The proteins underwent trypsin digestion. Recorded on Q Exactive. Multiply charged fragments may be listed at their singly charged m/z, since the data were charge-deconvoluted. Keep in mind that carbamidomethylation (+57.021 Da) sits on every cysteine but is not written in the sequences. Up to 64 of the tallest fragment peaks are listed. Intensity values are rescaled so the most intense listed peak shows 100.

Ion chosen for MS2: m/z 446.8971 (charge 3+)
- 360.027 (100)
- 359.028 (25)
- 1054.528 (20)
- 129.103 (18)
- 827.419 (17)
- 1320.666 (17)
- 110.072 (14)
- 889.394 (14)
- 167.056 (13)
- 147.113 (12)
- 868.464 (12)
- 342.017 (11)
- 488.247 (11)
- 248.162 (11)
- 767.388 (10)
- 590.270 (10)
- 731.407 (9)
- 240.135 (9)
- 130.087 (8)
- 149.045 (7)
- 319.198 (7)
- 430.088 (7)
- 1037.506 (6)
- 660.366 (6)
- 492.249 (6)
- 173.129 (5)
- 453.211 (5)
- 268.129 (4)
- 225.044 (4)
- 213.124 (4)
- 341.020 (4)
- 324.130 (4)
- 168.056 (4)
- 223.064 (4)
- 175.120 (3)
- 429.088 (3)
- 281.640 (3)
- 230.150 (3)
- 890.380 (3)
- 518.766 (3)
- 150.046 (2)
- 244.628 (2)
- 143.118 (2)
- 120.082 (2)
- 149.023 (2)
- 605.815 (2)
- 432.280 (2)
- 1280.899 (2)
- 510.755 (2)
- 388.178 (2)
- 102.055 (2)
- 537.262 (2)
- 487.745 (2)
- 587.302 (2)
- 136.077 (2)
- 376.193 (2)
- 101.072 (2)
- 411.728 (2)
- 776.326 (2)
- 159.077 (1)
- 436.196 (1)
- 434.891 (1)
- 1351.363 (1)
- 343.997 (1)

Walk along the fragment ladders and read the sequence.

Precursor at m/z 446.8971 and 3+, hence neutral mass 1337.669 Da.

We read the y series from the C-terminus, starting from water plus a proton (19.018):
y1 147.113: +128.095 = K
y2 248.162: +101.049 = T
y3 319.198: +71.036 = A
y4 432.280: +113.082 = L/I
y6 660.366: +228.086 = a gap that could be M + P, or N + N
y7 731.407: +71.041 = A
y8 868.464: +137.057 = H
y ion 1054.528: +186.064 = a gap that could be W, or A + D, or E + G
MH+ exceeds the last y ion by 284.15, corresponding to a gap that could be Q + R

The steps fix [284.15][186.064]HA[228.086]LATK, where a mass stands for residues that they leave open. I and L are not distinguished.

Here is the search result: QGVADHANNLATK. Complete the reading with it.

Gap 284.15 -> QGV (284.148)
Gap 186.064 -> AD (186.064)
Gap 228.086 -> NN (228.086)
Calculated mass 1337.669 Da; observed 1337.669 Da.

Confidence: 99%
Fragment annotation:
- y(1), 147.11
- y(2), 248.16
- y(3), 319.20
- y(4), 432.28
- y(6), 660.37
- y(7), 731.41
- y(8), 868.46
- y(9)²⁺, 492.25
- y(10), 1054.53
- y(12)²⁺, 605.82
- b(10)²⁺, 510.76
- y(1)-H2O, 129.10
- y(1)-NH3, 130.09
- y(2)-H2O, 230.15
- y(10)-NH3, 1037.51
- y(10)-H2O²⁺, 518.77
- b(3)-NH3, 268.13
- b(5)-H2O, 453.21
- b(6)-H2O, 590.27
- b(8)-NH3, 776.33
- b(8)-H2O²⁺, 388.18
- b(9)-H2O, 889.39
- b(9)-NH3, 890.38
- b(11)-H2O²⁺, 537.26
- a(1), 101.07
- int(ADH), 324.13
- imm(H), 110.07